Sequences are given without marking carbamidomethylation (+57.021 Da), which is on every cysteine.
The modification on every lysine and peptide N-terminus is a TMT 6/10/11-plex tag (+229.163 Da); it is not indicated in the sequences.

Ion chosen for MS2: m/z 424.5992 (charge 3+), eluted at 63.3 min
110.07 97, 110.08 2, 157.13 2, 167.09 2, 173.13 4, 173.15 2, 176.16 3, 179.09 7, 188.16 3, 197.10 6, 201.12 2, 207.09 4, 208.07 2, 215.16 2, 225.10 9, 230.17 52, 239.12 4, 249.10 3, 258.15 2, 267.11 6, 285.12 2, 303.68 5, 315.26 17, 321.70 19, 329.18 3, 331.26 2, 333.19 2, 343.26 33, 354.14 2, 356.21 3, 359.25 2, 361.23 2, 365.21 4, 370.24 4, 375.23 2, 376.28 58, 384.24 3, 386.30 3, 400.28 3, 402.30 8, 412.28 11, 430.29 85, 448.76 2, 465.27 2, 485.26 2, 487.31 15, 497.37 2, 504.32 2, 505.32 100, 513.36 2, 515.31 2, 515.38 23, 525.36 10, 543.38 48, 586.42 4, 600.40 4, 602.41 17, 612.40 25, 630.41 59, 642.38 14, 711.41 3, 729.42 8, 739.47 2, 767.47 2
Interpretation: ISLSHEK
Certainty: very strong
PTMs: only the fixed ones
Molecular formula: C51[13C]8H100N12[15N]2O16
Precursor error: +8.4 ppm
Explained intensity: 92%
Bond coverage: 6 of 6
From protein: Holo-[acyl-carrier-protein] synthase (acpS, B8G278)
Measured neutral mass: 1270.776 Da
Order taken from the database: none
Peak assignments:
  110.07 immonium H
  173.13 internal SL-CO
  197.10 internal SH-CO
  201.12 internal SL
  207.09 internal SH-H2O
  225.10 internal SH
  230.17 tag ion
  239.12 internal HE-CO
  249.10 internal HE-H2O
  267.11 internal HE
  315.26 a1
  321.70 y3++
  343.26 b1
  354.14 internal SHE
  356.21 y4-H2O++
  359.25 y1-NH3
  365.21 y4++
  375.23 b5-H2O++
  376.28 y1
  384.24 b5++
  402.30 a2
  412.28 b2-H2O
  430.29 b2
  448.76 b6++
  465.27 y6++
  487.31 y2-H2O
  505.32 y2
  515.38 a3
  525.36 b3-H2O
  543.38 b3
  602.41 a4
  612.40 b4-H2O
  630.41 b4
  642.38 y3
  711.41 y4-H2O
  729.42 y4
  739.47 a5
  767.47 b5

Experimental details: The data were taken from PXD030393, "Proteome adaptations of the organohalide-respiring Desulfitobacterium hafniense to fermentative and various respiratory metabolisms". Organism: Desulfitobacterium hafniense DCB-2. Proteolysis was carried out with trypsin. Instrument used: Orbitrap Fusion Lumos. Fragmentation used: HCD.